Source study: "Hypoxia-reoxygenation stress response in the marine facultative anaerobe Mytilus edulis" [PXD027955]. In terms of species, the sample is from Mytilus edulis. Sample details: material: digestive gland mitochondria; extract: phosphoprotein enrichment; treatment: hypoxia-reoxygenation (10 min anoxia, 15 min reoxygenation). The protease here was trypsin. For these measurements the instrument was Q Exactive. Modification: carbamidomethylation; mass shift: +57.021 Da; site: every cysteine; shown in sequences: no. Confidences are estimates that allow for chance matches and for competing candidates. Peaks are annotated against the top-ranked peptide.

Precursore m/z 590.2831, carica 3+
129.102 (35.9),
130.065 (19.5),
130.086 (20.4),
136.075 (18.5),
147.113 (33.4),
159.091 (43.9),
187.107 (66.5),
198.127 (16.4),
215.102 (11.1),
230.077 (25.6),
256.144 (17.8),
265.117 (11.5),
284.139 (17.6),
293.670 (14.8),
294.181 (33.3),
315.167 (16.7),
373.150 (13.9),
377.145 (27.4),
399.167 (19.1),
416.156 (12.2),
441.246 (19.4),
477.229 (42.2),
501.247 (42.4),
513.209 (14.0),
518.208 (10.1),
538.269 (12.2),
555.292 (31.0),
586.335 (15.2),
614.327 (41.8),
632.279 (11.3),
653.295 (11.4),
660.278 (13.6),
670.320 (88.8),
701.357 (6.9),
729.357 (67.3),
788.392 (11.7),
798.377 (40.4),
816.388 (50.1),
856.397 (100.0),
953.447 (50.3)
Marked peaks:
y1-H2O: 129.102
y1-NH3: 130.086
y1: 147.113
imm W: 159.091
int DN: 230.077
int PW-CO: 256.144
int PW: 284.139
y2: 294.181
b3: 315.167
int GEW: 373.150
int DNF: 377.145
int PWD: 399.167
int WDN: 416.156
y3: 441.246
y7++: 477.229
b4: 501.247
int PWDN: 513.209
y4-NH3: 538.269
y4: 555.292
a5: 586.335
b5: 614.327
y5-NH3: 653.295
int PWDNF: 660.278
y5: 670.320
a6: 701.357
b6: 729.357
a7: 788.392
b7-H2O: 798.377
b7: 816.388
y6: 856.397
y7: 953.447
Peptide matches: {"KGEWLDSPWDNFFK": "very strong, 99%"}
Mods: none
Elemental formula: C85H113N19O23
Theoretical neutral mass: 1767.8257 Da
Bonds covered: 11 of 13
Organism: Mytilus edulis
Measured neutral mass: 1767.827 Da
Stretches of unproven order: K1-E3